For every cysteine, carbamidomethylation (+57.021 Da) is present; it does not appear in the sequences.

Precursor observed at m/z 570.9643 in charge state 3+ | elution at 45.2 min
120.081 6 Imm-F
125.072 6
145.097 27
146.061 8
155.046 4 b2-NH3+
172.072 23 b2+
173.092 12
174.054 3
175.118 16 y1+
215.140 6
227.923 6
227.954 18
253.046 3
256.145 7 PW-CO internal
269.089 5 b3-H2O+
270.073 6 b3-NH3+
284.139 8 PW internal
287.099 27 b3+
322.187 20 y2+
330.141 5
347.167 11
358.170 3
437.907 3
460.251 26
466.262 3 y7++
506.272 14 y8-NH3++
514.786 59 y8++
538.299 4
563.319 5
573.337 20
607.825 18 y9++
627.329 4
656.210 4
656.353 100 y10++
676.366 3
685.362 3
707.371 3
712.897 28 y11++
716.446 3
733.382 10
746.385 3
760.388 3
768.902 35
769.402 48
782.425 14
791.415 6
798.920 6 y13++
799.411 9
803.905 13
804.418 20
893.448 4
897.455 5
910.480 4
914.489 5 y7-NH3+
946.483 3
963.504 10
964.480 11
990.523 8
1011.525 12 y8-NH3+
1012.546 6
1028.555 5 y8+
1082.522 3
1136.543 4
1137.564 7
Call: NGDLPWPPLRNEFR (0.99)
Modified residues: none; Chemical formula: C78H115N23O21; Theoretical neutral mass: 1709.8638 Da; Precursor error: +4.3 ppm; Bonds covered: 9 of 13; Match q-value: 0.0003; Observed mass: 1709.871 Da; Stretches of unproven order: P8-E12

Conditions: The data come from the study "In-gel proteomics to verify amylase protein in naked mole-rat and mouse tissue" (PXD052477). Organisms in this study: Mus musculus and Heterocephalus glaber. Sample details: extract: in-gel tryptic digest. Digest: trypsin. Spectra from Orbitrap Exploris 480, fragmentation method HCD.